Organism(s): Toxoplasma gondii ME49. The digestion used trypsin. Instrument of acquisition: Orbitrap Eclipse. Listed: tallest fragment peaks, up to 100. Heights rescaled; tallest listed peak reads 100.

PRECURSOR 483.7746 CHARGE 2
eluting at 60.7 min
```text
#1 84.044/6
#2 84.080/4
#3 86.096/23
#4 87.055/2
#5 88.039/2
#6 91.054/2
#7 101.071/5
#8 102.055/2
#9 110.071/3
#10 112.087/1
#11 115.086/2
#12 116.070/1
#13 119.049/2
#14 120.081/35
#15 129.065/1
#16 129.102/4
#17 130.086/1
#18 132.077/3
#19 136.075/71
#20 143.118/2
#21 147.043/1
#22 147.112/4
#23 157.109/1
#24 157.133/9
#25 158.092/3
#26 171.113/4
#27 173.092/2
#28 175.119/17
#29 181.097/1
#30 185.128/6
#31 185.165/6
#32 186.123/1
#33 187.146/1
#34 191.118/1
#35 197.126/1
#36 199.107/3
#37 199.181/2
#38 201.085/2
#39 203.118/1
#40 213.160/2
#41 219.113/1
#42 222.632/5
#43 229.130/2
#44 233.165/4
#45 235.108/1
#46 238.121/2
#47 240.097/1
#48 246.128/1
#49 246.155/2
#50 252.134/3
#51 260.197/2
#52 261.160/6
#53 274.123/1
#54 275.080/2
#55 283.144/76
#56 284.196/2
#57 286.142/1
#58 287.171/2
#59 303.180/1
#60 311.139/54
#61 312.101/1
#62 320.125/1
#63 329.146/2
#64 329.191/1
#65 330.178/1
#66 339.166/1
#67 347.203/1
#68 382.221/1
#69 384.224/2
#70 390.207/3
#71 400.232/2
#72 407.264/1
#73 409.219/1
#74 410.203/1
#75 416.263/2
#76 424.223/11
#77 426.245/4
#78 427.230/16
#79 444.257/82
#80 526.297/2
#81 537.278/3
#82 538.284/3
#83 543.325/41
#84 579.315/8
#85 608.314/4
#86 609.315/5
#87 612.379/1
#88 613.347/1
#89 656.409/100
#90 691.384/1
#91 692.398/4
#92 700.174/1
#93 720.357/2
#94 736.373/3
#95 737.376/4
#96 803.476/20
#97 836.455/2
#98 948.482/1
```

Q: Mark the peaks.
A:
175.12  y1 +R
246.16  y2 +A
347.20  y3 +T
444.26  y4 +P
222.63  y4^2+
543.33  y5 +V
656.41  y6 +L
803.48  y7 +F
311.14  b2 +YF
424.22  b3 +L
157.11  y1-18
158.09  y1-17
229.13  y2-17
329.19  y3-18
330.18  y3-17
426.25  y4-18
427.23  y4-17
526.30  y5-17
283.14  a2
171.11  int. PT-28
173.09  int. TA
181.10  int. PT-18
185.17  int. LV-28
199.11  int. PT
213.16  int. LV
233.17  int. FL-28
261.16  int. FL
86.10  imm L/I
112.09  imm R-17
120.08  imm F
136.08  imm Y

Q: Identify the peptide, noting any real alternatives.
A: YFLVPTAR (0.99)
Apparently also in the isolation window: ALVAEQVQAFSQR, charge 3, m/z 482.93; its peaks: b2 185.13, b3 284.20, y3 390.21, y4 537.28, y5 608.31, y6 736.37